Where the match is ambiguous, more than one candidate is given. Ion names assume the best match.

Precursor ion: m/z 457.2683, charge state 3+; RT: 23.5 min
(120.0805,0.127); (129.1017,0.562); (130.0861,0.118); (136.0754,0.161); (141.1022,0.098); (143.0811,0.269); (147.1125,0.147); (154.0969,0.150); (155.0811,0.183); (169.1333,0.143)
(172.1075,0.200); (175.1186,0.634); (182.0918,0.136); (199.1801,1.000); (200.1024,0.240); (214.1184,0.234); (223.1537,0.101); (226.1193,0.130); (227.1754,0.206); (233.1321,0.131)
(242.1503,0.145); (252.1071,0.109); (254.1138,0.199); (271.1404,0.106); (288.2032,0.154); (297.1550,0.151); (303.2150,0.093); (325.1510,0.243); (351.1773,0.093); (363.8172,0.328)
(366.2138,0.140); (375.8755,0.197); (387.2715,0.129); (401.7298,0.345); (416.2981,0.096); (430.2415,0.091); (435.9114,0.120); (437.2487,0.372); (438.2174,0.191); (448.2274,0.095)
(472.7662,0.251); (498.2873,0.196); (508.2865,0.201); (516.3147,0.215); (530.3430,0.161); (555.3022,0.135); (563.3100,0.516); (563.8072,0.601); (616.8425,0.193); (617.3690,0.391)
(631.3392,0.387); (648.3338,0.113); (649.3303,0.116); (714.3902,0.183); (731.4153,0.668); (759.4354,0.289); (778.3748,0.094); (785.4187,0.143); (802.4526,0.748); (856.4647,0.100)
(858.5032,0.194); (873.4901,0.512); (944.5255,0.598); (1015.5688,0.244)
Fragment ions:
175.1186  y1+
303.2150  y2+
416.2981  y3+
530.3430  y4+
617.3690  y5+
731.4153  y6+
366.2138  y6++
802.4526  y7+
401.7298  y7++
873.4901  y8+
437.2487  y8++
944.5255  y9+
472.7662  y9++
1015.5688  y10+
508.2865  y10++
227.1754  b2+
714.3902  y6-NH3+
785.4187  y7-NH3+
856.4647  y8-NH3+
563.3100  y11-H2O++
563.8072  y11-NH3++
199.1801  a2+
143.0811  internal-AA
172.1075  internal-QA-CO
200.1024  internal-QA
214.1184  internal-AAA
242.1503  internal-IQ
271.1404  internal-QAA
Proposed peptide: LIQAAAANSNLKR (prob. 99%)
Modifications: none
Calculated mass: 1368.7837 Da
Precursor error: -0.5 ppm
Measured neutral mass: 1368.783 Da
Stretches of unproven order: none

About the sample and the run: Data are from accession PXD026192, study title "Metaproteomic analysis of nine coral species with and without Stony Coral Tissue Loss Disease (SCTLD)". Conditions of this sample: organism: Dichocoenia stokesii; material: coral nubbin (tissue with skeleton). The peptides come from proteins digested with trypsin. Note that the instrument was Orbitrap Fusion Lumos.